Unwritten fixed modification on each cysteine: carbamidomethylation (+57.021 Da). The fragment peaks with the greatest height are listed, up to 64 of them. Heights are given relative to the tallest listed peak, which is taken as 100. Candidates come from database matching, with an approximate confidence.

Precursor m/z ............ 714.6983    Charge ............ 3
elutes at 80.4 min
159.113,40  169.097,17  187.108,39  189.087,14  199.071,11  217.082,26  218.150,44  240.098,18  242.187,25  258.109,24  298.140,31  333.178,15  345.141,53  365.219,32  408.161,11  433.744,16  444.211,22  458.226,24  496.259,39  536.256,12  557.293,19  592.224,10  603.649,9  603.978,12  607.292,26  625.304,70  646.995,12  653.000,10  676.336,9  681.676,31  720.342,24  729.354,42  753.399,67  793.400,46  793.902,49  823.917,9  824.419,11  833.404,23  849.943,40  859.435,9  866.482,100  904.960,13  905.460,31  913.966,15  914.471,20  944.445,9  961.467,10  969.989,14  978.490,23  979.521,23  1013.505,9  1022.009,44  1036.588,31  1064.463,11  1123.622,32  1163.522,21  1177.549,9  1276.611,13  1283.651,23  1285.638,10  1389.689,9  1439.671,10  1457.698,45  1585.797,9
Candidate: VSEQLK[+14.0157]CCSGILKEMFAK (prob. 0.99)
Modified residues: methylation on K6
Formula: C92H156N24O28S3
Monoisotopic mass: 2141.0683 Da
Mass error: +2.2 ppm
Explained intensity: 80%
Cleavages seen: 15 of 17
Source protein: Bromodomain-containing protein 4 (BRD4, O60885)
Taxon: Homo sapiens
Precursor neutral mass: 2141.073 Da
Order taken from the database: K6-C7, A17-K18
Peak assignments:
- a_2, 159.11
- b_2-H2O, 169.10
- b_2, 187.11
- internal SE-CO, 189.09
- internal SE-H2O, 199.07
- internal SE, 217.08
- y_2, 218.15
- internal EQ-H2O, 240.10
- internal LK, 242.19
- internal EQ, 258.11
- b_3-H2O, 298.14
- internal SEQ, 345.14
- y_3, 365.22
- internal EMF, 408.16
- y_7++, 433.74
- b_4, 444.21
- internal SEQL, 458.23
- y_4, 496.26
- internal KEMF, 536.26
- b_5, 557.29
- y_5-H2O, 607.29
- y_5, 625.30
- y_17+++, 681.68
- y_6, 753.40
- y_13++, 793.40
- y_13++ iso1, 793.90
- b_14++, 823.92
- b_14++ iso1, 824.42
- y_14++, 849.94
- b_7, 859.44
- y_7, 866.48
- y_15-H2O++, 904.96
- y_15-NH3++, 905.46
- y_15++, 913.97
- y_15++ iso1, 914.47
- y_16++, 978.49
- y_17-NH3++, 1013.51
- y_17++, 1022.01
- y_9, 1036.59
- y_10, 1123.62
- b_10, 1163.52
- b_11, 1276.61
- y_11, 1283.65
- b_12, 1389.69
- y_13, 1585.80

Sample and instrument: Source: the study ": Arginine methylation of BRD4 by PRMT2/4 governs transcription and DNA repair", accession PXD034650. The sample was sourced from Homo sapiens. Recorded for this sample: strain: HEK293T; material: Myc-BRD4 immunoprecipitate gel band; genotype: overexpression of Myc-BRD4. Protease: trypsin. Instrument: Orbitrap Fusion Lumos; fragmentation: HCD.